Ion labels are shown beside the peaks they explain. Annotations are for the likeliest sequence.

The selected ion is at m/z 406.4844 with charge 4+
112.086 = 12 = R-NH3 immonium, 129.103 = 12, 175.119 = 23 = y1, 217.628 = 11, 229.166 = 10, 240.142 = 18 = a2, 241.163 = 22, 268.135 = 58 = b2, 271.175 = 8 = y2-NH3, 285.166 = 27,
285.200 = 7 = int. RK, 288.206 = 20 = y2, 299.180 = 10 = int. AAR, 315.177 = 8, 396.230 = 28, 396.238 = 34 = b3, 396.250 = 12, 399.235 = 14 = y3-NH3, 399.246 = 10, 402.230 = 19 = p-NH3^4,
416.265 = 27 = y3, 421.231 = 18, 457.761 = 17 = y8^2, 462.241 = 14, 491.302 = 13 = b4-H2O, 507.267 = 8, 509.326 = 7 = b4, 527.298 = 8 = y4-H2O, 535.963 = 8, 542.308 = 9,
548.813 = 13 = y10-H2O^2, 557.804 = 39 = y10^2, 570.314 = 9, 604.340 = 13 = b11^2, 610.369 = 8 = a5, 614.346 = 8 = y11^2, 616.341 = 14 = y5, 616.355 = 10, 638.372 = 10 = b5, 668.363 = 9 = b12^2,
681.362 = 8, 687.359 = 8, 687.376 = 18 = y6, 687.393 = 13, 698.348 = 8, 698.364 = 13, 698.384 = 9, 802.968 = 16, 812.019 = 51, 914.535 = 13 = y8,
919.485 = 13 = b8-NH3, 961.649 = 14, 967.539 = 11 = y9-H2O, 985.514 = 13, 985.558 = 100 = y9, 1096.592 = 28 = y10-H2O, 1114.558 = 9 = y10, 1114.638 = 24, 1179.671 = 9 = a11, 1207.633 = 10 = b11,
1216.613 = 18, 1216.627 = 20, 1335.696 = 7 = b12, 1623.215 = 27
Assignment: (pyro)-QRKLEAARAAEQLR (high)
Error: +4.5 ppm; Backbone bonds with an ion: 10 of 13; Taxon: Homo sapiens; Neutral mass: 1621.908 Da

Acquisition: The sample material stems from Homo sapiens. Conditions of this sample: run type: fraction series; strain: IHW09013; material: HLA-homozygous B lymphoblastoid cells; medium: RPMI with 15% fetal bovine serum and sodium pyruvate; extract: HLA-DQ-bound peptides (SPVL3 antibody affinity eluate); fraction: RP-HPLC fraction 18. The spectra come from peptides that were not subjected to protease digestion. MS used: TripleTOF 5600.